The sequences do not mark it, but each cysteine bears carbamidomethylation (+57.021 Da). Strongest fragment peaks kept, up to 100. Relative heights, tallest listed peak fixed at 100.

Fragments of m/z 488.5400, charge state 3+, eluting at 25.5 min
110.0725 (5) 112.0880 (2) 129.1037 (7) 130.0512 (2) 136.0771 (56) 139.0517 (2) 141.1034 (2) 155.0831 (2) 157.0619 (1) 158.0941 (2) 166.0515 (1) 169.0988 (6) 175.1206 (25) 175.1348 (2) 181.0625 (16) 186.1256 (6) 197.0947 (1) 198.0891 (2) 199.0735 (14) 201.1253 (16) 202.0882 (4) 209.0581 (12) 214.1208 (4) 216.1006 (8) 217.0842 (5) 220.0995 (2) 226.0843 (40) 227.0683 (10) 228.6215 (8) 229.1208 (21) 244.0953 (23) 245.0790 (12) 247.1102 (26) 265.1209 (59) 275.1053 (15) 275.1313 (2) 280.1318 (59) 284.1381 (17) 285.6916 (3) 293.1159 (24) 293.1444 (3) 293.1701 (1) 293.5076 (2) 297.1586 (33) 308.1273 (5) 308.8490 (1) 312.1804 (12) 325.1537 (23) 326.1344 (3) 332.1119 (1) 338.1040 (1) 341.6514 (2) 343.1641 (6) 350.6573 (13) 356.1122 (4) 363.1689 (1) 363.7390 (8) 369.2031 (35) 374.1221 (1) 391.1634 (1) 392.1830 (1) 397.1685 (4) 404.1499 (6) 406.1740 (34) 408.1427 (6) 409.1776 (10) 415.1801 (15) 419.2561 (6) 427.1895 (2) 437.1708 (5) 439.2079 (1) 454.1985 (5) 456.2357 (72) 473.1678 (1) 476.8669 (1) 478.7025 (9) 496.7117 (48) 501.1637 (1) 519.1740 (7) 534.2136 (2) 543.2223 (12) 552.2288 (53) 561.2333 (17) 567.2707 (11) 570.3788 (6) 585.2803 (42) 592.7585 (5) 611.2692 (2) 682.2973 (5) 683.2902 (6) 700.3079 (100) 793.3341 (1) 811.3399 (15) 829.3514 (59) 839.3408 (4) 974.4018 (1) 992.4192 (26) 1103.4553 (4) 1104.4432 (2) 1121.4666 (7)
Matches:
1. ENVEYEDESGHR 90%
Precursor error: +1.4 ppm | Bonds covered: 10 of 11 | Protein: Golgi-associated PDZ and coiled-coil motif-containing protein (GOPC, Q9HD26) | Residues: 379-390 | Measured neutral mass: 1462.598 Da
Assigned peaks: 110.07 -> immonium H; 112.09 -> immonium R-NH3; 136.08 -> immonium Y; 158.09 -> y1-NH3; 175.12 -> y1; 186.13 -> int NV-CO; 199.07 -> int ES-H2O; 201.13 -> int VE-CO; 214.12 -> int NV; 216.10 -> a2; 217.08 -> int ES; 226.08 -> b2-H2O; 227.07 -> b2-NH3; 228.62 -> y4++; 229.12 -> int VE; 244.10 -> b2; 245.08 -> int ED; 265.12 -> int EY-CO; 275.11 -> int EY-H2O; 284.14 -> y5-H2O++; 293.12 -> int EY; 293.14 -> y5++; 312.18 -> y2; 325.15 -> b3-H2O; 326.13 -> b3-NH3; 332.11 -> int DES; 341.65 -> y6-H2O++; 343.16 -> b3; 350.66 -> y6++; 356.11 -> int EDE-H2O; 369.20 -> y3; 374.12 -> int EDE; 392.18 -> int VEY; 406.17 -> y7-H2O++; 408.14 -> int YED; 415.18 -> y7++; 439.21 -> y4-NH3; 454.20 -> b4-H2O; 456.24 -> y4; 496.71 -> y8++; 552.23 -> y9-H2O++; 561.23 -> y9++; 567.27 -> y5-H2O; 585.28 -> y5; 682.30 -> y6-H2O; 700.31 -> y6; 811.34 -> y7-H2O; 829.35 -> y7; 974.40 -> y8-H2O; 992.42 -> y8; 1103.46 -> y9-H2O; 1104.44 -> y9-NH3; 1121.47 -> y9

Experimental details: Sample origin: Homo sapiens. Which fragmentation method? HCD.